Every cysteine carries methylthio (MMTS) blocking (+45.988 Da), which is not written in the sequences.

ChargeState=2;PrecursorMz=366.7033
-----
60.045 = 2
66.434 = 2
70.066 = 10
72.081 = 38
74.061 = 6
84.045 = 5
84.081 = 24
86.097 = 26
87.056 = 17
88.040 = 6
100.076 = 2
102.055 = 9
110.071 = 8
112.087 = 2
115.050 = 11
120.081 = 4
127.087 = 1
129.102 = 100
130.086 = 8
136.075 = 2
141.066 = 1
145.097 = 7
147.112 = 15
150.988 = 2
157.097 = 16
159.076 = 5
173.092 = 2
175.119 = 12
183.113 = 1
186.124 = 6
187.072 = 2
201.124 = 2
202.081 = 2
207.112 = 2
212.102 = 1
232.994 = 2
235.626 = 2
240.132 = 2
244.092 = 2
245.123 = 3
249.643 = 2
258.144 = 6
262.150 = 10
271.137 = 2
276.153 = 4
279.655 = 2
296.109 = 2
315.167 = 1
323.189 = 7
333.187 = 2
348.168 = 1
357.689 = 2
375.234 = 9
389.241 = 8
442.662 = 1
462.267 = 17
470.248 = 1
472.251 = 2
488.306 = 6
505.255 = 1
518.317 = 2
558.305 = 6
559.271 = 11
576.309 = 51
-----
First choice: GVNSLSR
Certainty: 0.98
PTMs: none | Chemical formula: C29H53N11O11 | Monoisotopic mass: 731.3926 Da | Error: -0.8 ppm | Explained intensity: 59% | Bonds covered: 5 of 6 | Protein: Vacuolar amino acid transporter 1 (AVT1, P47082) | Species: Saccharomyces cerevisiae | Precursor neutral mass: 731.392 Da
Fragment assignments:
-----
60.045 = 2 = immonium S
66.434 = 2 = ?
70.066 = 10 = ?
72.081 = 38 = immonium V
74.061 = 6 = ?
84.045 = 5 = ?
84.081 = 24 = ?
86.097 = 26 = immonium L/I
87.056 = 17 = immonium N
88.040 = 6 = ?
100.076 = 2 = ?
102.055 = 9 = ?
110.071 = 8 = ?
112.087 = 2 = immonium R-NH3
115.050 = 11 = ?
120.081 = 4 = ?
127.087 = 1 = ?
129.102 = 100 = a2
130.086 = 8 = ?
136.075 = 2 = ?
141.066 = 1 = ?
145.097 = 7 = ?
147.112 = 15 = ?
150.988 = 2 = ?
157.097 = 16 = b2
159.076 = 5 = ?
173.092 = 2 = ?
175.119 = 12 = y1
183.113 = 1 = internal SL-H2O
186.124 = 6 = ?
187.072 = 2 = ?
201.124 = 2 = internal SL
202.081 = 2 = internal NS
207.112 = 2 = ?
212.102 = 1 = ?
232.994 = 2 = ?
235.626 = 2 = ?
240.132 = 2 = ?
244.092 = 2 = ?
245.123 = 3 = y2-NH3
249.643 = 2 = ?
258.144 = 6 = ?
262.150 = 10 = y2
271.137 = 2 = b3
276.153 = 4 = ?
279.655 = 2 = y5-H2O 2+
296.109 = 2 = ?
315.167 = 1 = internal NSL
323.189 = 7 = ?
333.187 = 2 = ?
348.168 = 1 = ?
357.689 = 2 = ?
375.234 = 9 = y3
389.241 = 8 = ?
442.662 = 1 = ?
462.267 = 17 = y4
470.248 = 1 = ?
472.251 = 2 = ?
488.306 = 6 = ?
505.255 = 1 = ?
518.317 = 2 = ?
558.305 = 6 = ?
559.271 = 11 = ?
576.309 = 51 = y5
-----

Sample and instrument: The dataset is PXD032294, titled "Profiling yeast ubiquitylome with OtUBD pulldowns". Source organism: Saccharomyces cerevisiae. Conditions of this sample: material: whole cell lysate, affinity pulldown eluate; medium: YPD; time: mid-exponential phase. The protein sample was treated with trypsin for digestion. The mass spectrometer was Q Exactive.